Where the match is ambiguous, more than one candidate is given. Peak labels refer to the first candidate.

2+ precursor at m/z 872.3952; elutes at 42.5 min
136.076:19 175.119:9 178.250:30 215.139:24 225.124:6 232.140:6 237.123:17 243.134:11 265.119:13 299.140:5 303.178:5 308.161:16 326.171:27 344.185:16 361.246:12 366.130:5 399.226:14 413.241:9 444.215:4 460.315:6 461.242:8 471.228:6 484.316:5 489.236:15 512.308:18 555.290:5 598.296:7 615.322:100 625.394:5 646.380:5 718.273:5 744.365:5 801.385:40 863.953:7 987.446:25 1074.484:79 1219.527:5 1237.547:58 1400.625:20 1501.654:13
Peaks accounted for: {"y1 +R": 175.119, "y2 +G": 232.140, "y3 +A": 303.178, "y5 +GT": 461.242, "y7 +PG": 615.322, "y8 +E": 744.365, "y9 +G": 801.385, "y11 +DA": 987.446, "y12 +S": 1074.484, "y13 +Y": 1237.547, "y14 +Y": 1400.625, "y15 +T": 1501.654, "b2 +EI": 243.134, "b3 +T": 344.185, "y5-NH3": 444.215, "y7-NH3": 598.296, "y13-H2O": 1219.527, "b2-H2O": 225.124, "b3-H2O": 326.171, "b4-H2O": 489.236, "a2": 215.139, "internal TY-CO": 237.123, "internal TY": 265.119, "internal YSD": 366.130, "imm Y": 136.076}
Possible sequences: {"EITYYSDAGEPGGTAGR": 0.99}
Molecular formula: C74H110N20O29 | Calculated monoisotopic mass: 1742.7748 Da | Matched intensity: 79% | Backbone bonds with an ion: 12 of 16 | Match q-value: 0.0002

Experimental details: The sample analysed here came from Moorella thermoacetica ATCC 39073. The sample: strain: ATCC 39073. Proteolysis: trypsin. Tandem mass spectra were obtained on Orbitrap Fusion Lumos by means of HCD fragmentation.